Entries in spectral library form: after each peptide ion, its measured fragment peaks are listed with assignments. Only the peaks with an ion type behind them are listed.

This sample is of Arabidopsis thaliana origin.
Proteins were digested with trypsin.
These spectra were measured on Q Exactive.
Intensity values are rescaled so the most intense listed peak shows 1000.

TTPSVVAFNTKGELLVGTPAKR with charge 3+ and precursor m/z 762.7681
383.232 = 61 = int PSVV; 471.309 = 86 = y4; 572.355 = 34 = y5; 601.334 = 39 = int PSVVAF; 629.377 = 329 = y6; 634.892 = 28 = y12 2+
695.401 = 465 = y20 3+; 728.443 = 305 = y7; 742.436 = 103 = y14 2+; 807.459 = 30 = y15-NH3 2+; 815.971 = 255 = y15 2+; 841.526 = 170 = y8
851.488 = 503 = y16 2+; 901.024 = 648 = y17 2+; 950.558 = 255 = y18 2+; 954.613 = 114 = y9; 985.559 = 26 = y19-NH3 2+; 994.073 = 329 = y19 2+
1033.591 = 139 = y20-H2O 2+; 1042.600 = 1000 = y20 2+; 1083.661 = 32 = y10; 1140.677 = 404 = y11; 1268.777 = 111 = y12; 1369.818 = 75 = y13
1483.861 = 138 = y14; 1630.932 = 86 = y15
Probability: 99%

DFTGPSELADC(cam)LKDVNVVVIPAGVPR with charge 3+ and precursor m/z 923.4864
499.300 = 38 = y5; 579.332 = 36 = y6-NH3; 596.352 = 1000 = y6; 605.262 = 28 = b6; 709.437 = 370 = y7; 734.304 = 37 = b7
775.351 = 29 = b14 2+; 808.508 = 793 = y8; 829.368 = 54 = b8-H2O; 847.387 = 41 = b8; 873.391 = 28 = b16-NH3 2+; 900.413 = 39 = b9-H2O
907.576 = 820 = y9; 931.440 = 141 = b17 2+; 961.533 = 126 = y18 2+; 1006.645 = 244 = y10; 1018.074 = 171 = y19 2+; 1120.687 = 520 = y11
1174.640 = 391 = y22 2+; 1203.149 = 507 = y23 2+; 1219.761 = 54 = y12; 1334.797 = 263 = y13; 1462.882 = 124 = y14
Probability: 99%